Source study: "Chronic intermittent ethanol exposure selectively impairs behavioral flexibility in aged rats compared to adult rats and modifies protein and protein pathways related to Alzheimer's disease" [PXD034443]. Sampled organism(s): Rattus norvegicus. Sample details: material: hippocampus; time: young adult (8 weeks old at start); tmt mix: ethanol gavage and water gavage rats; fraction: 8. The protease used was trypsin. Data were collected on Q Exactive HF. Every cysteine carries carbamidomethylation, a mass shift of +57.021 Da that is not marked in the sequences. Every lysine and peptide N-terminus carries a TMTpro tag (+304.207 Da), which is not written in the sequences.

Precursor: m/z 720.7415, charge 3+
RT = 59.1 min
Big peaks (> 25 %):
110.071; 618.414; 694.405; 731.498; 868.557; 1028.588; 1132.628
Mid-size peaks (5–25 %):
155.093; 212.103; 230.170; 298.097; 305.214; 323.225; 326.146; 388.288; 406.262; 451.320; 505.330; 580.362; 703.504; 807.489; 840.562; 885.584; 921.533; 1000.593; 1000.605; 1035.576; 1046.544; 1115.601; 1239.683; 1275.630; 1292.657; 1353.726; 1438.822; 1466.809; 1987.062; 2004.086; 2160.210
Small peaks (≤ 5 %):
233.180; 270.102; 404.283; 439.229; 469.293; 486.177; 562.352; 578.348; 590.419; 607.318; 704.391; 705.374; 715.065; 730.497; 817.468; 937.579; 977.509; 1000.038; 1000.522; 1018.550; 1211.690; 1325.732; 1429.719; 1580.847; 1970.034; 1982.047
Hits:
1) TVLIHCPNNINEK	secure, 99%
Mods: only the fixed ones
Calculated monoisotopic mass: 2159.2018 Da
Intensity explained: 84%
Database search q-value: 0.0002
Protein: Mitochondrial poly(A) polymerase (Mtpap, D3ZPN5)
Measured neutral mass: 2159.203 Da
Order not fixed by the main ion series: none
Explained peaks: 731.498 = b4, 110.071 = imm H, 618.414 = b3, 868.557 = b5, 694.405 = y3, 1132.628 = y7, 1028.588 = b6, 451.320 = y1, 505.330 = b2, 1438.822 = a10, 1353.726 = b9, 1000.593 = a6, 1115.601 = y7-NH3, 807.489 = y4, 580.362 = y2, 2160.210 = prec, 921.533 = y5, 326.146 = int(PNN), 840.562 = a5, 1292.657 = y8, 305.214 = tag ion, 406.262 = b1, 298.097 = int(HC), 1239.683 = b8, 703.504 = a4, 1275.630 = y8-NH3, 212.103 = int(PN), 1035.576 = y6, 1466.809 = b10, 1325.732 = a9, 715.065 = prec-NH3+++, 590.419 = a3, 1429.719 = y9, 1580.847 = b11, 562.352 = y2-H2O, 1018.550 = y6-NH3, 1211.690 = a8, 486.177 = int(CPNN), 270.102 = int(HC-CO), 439.229 = int(PNNI)